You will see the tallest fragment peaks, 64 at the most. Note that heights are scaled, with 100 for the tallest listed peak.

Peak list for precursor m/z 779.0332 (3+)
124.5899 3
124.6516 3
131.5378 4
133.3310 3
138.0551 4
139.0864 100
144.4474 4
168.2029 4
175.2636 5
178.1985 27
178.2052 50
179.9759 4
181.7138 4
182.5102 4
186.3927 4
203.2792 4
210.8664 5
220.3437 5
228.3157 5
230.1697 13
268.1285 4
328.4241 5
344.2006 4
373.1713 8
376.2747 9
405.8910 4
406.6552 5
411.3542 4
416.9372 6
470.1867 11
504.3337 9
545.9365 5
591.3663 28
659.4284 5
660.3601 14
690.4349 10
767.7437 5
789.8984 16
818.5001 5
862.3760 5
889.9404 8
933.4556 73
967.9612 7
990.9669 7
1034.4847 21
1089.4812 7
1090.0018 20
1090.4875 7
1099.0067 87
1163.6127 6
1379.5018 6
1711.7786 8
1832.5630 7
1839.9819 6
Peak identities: whole tag (230.1697); y1 (376.2747); b4 (470.1867); y3 (504.3337); y4 (591.3663); y10^2 (660.3601); y5 (690.4349); y13^2 (789.8984); y6 (818.5001); y15^2 (889.9404); y16^2 (933.4556); y19-NH3^2 (1090.0018); y9 (1163.6127)
Leading candidate: (+42.01)-PESNSAEGSDRSEEQVSGAK(+229.16) (0.99)
Chemical formula: C90[13C]4H152N27[15N]O41
Error: +0.1 ppm
Matched intensity: 32%
Bonds covered: 10 of 19

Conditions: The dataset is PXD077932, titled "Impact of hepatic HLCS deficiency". Sample source (organism): Mus musculus. The protein sample was treated with trypsin for digestion. Data were collected with HCD fragmentation on Orbitrap Fusion Lumos.